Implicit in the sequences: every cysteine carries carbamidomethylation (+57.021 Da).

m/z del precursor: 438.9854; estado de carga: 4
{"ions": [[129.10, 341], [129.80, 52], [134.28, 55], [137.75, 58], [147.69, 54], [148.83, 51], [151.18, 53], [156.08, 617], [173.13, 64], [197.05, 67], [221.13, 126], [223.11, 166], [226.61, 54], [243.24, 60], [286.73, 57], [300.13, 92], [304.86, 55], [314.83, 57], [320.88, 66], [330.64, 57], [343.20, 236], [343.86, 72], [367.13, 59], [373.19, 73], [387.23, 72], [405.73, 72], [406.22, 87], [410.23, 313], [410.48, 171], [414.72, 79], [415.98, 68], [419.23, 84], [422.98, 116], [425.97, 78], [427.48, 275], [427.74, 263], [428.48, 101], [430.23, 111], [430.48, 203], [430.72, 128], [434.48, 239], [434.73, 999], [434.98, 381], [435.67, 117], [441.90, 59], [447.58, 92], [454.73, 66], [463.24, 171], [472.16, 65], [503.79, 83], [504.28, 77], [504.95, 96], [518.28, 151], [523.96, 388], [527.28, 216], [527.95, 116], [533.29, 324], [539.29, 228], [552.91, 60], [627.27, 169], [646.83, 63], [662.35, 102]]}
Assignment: DRRGSQKNIERIGSH, very high, 99%
Modified residues: none
Precursor error: -0.8 ppm
Intensity explained: 45%
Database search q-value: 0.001
Taxon: Trichoplusia ni
Neutral mass: 1751.912 Da
Ion assignments: 434.73 -> precursor-NH3(4+), 156.08 -> y1, 434.98 -> precursor-NH3(4+) 13C, 533.29 -> b14(3+), 410.23 -> b3-H2O, 434.48 -> precursor-H2O(4+), 527.28 -> y9(2+), 463.24 -> y8(2+), 518.28 -> y9-H2O(2+), 662.35 -> b11-NH3(2+), 300.13 -> y3, 447.58 -> b11(3+), 406.22 -> y7(2+), 414.72 -> b7(2+), 504.28 -> b13(3+), 405.73 -> b7-H2O(2+), 454.73 -> y8-NH3(2+), 314.83 -> b8(3+)

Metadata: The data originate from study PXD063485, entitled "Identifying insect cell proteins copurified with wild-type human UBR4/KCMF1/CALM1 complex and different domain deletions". Species: Trichoplusia ni. Sample conditions: strain: High Five cells; material: purified recombinant human UBR4/KCMF1/CALM1 complex with copurified insect proteins; extract: HisTrap affinity and size-exclusion purification. Enzyme: Asp-N. Precursors were fragmented using HCD; instrument: Orbitrap Exploris 480.